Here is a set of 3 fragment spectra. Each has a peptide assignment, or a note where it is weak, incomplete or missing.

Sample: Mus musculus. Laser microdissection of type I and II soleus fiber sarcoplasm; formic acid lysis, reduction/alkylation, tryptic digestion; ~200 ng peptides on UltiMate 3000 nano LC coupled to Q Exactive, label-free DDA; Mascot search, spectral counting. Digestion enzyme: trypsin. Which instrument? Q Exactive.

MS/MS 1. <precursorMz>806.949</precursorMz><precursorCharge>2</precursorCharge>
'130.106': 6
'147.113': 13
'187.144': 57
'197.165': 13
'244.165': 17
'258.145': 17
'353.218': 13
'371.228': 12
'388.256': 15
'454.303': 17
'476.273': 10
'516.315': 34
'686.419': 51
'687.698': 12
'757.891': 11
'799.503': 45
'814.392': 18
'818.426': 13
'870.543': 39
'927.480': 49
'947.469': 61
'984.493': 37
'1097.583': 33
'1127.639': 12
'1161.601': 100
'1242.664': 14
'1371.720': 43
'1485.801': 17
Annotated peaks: y1 at 147.11, y3 at 388.26, y4 at 516.32, y6 at 686.42, y7 at 799.50, y8 at 870.54, y10 at 1127.64, y11 at 1242.66, y12 at 1371.72, b3 at 371.23, b7 at 814.39, b8 at 927.48, b9 at 984.49, b10 at 1097.58, y2-NH3 at 258.15, b3-H2O at 353.22
Assignment: KIEDEQAIGIQLQK - 99%
Matched intensity: 57%
Backbone bonds with an ion: 10 of 13
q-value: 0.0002
From protein: Myosin-2 (Myh2, G3UW82)
Protein positions: 1100-1113
Residues the ladder does not order: K1-I2, E5-Q6, L12-Q13

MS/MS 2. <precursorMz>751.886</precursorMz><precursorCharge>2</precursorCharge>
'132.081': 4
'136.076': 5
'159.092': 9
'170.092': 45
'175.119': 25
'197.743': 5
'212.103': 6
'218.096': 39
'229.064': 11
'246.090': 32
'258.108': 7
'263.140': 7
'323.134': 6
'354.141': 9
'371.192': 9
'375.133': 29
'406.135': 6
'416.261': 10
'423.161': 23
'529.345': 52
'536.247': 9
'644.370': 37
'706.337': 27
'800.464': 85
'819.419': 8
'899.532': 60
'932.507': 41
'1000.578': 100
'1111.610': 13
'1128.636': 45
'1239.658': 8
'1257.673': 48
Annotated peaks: y1 at 175.12, y3 at 416.26, y4 at 529.35, y5 at 644.37, y6 at 800.46, y7 at 899.53, y8 at 1000.58, y9 at 1128.64, y10 at 1257.67, b2 at 246.09, b3 at 375.13, y9-NH3 at 1111.61, y10-H2O at 1239.66, b2-NH3 at 229.06, a2 at 218.10, EQ internal at 258.11, VK[Formyl]D internal at 371.19
Assignment: NMEQTVK[Formyl]DLQLR - 90%
Matched intensity: 74%
Backbone bonds with an ion: 9 of 11
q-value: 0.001
From protein: Myosin-2 (Myh2, G3UW82)
Protein positions: 1792-1803
Residues the ladder does not order: N1-M2, Q10-L11

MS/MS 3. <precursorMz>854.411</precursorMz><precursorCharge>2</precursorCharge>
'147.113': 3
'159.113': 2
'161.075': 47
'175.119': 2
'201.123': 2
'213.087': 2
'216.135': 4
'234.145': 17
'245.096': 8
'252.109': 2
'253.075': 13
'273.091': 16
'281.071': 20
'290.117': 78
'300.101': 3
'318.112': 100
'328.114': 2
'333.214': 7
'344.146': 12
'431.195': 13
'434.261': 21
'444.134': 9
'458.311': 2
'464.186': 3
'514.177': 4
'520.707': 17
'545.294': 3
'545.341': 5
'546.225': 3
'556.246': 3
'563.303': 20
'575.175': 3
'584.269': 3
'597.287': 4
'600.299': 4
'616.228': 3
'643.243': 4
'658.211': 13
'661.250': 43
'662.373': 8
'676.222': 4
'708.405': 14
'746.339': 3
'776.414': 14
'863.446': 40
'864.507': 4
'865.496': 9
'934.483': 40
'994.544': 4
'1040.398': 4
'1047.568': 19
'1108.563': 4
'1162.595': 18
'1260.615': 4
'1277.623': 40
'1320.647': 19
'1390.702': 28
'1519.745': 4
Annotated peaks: y1 at 147.11, y2 at 234.15, y3 at 333.21, y4 at 434.26, y5 at 563.30, y6 at 662.37, y7 at 776.41, y8 at 863.45, y9 at 934.48, y10 at 1047.57, y11 at 1162.60, y12 at 1277.62, y13 at 1390.70, y14 at 1519.75, b2 at 318.11, b3 at 431.20, b4 at 546.23, b5 at 661.25, y2-H2O at 216.14, y5-H2O at 545.29, b2-H2O at 300.10, b5-H2O at 643.24, a1 at 161.08, a2 at 290.12, TV internal at 201.12, IDD internal at 344.15
Assignment: [Carbamidomethyl]-MEIDDLASNVETVSK - 75% / M[Carbamidomethyl]EIDDLASNVETVSK - 10%
The fragments leave the site open.
From protein: Myosin-2 (Myh2, G3UW82)
Protein positions: 1233-1247